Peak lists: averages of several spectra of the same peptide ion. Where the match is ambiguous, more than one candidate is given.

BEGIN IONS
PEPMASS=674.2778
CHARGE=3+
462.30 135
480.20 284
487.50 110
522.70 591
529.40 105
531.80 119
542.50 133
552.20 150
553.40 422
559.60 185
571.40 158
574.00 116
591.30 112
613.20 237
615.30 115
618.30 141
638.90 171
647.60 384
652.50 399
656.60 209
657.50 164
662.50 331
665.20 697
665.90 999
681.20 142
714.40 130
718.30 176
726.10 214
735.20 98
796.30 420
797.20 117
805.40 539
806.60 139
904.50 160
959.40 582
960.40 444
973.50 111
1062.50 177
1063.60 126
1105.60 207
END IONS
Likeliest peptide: VQQSQFGESAYDEDM[Oxidation]DR (highly likely)
Formula: C82H121N23O35S
Theoretical neutral mass: 2019.8116 Da
Share of listed intensity explained: 48%
Taxon: Schizosaccharomyces pombe
Residues the ladder does not order: V1-Q5, G7-E8, S9-A10, D14-R17
Assignments: y7 2+ = 480.20; b10-H2O 2+ = 522.70; b10 2+ = 531.80; y4 = 552.20; y9 2+ = 559.60; b5 = 571.40; b11 2+ = 613.20; y11 2+ = 652.50; y5 = 681.20; b6 = 718.30; y12 2+ = 726.10; b13 2+ = 735.20; y6 = 796.30; y6 M+1 = 797.20; b8 = 904.50; y7 = 959.40; y7 M+1 = 960.40; b9-H2O = 973.50; b10 = 1062.50; b10 M+1 = 1063.60

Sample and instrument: The analysed material came from Schizosaccharomyces pombe. Fragmentation by CID. Fragments were measured at unit resolution, so match them within 0.5 m/z.